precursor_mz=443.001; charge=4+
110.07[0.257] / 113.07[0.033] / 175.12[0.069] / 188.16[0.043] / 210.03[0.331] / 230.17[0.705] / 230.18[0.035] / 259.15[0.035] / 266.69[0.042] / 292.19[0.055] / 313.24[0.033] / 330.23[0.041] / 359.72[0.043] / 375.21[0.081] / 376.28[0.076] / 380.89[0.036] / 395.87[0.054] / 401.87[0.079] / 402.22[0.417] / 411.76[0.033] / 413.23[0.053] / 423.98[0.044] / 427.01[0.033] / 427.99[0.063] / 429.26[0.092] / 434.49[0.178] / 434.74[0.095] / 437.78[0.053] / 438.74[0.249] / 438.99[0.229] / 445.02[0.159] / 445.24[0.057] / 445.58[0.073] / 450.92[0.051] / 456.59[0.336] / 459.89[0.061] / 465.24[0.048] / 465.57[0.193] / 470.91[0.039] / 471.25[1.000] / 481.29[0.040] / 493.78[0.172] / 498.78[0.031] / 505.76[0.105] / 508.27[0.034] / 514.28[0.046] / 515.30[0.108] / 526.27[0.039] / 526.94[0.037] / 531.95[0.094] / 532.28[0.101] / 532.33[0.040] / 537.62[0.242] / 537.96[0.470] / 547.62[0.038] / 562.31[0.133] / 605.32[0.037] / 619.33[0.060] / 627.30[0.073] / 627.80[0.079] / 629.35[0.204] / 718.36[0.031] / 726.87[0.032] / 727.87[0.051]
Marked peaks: y1 at 376.28; y2++ at 266.69; y4++ at 359.72; y5++ at 437.78; y5+++ at 292.19; y7+++ at 380.89; y9+++ at 456.59; b2 at 402.22; b3 at 515.30; b4 at 629.35; b7++ at 526.27; b10+++ at 465.24; y5-NH3++ at 429.26; y6-NH3++ at 493.78; y7-NH3++ at 562.31; y8-NH3++ at 619.33; p-NH3++++ at 438.74; immonium H at 110.07; intact tag at 230.17; p-NH3++++ M+1 at 438.99
Best hit: [TMT6plex]-GDINHERGERK[TMT6plex] - 99%
Modifications: a TMT 6/10/11-plex tag on the N-terminus and a TMT 6/10/11-plex tag on K11 | Calculated mass: 1767.9746 Da | Explained intensity: 42% | Source protein: Sodium/potassium-transporting ATPase subunit beta-1 (Atp1b1, P14094) | Protein positions: 137-147 | Observed mass: 1767.975 Da | Order taken from the database: G1-D2, H5-E6, G8-E9

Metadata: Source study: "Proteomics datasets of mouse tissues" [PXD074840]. The specimen is from Mus musculus. Tissue lysis in RIPA, acetone precipitation, trypsin digestion, TMT11plex labelling, ZIC-HILIC glycopeptide enrichment; Vanquish Neo nanoLC, Orbitrap Exploris 240, DDA stepped HCD. Conditions of this sample: strain: C57BL/6N; sex: male and female mixed in TMT set. Protease: trypsin. Spectra were acquired by HCD fragmentation; the instrument was Orbitrap Exploris 240.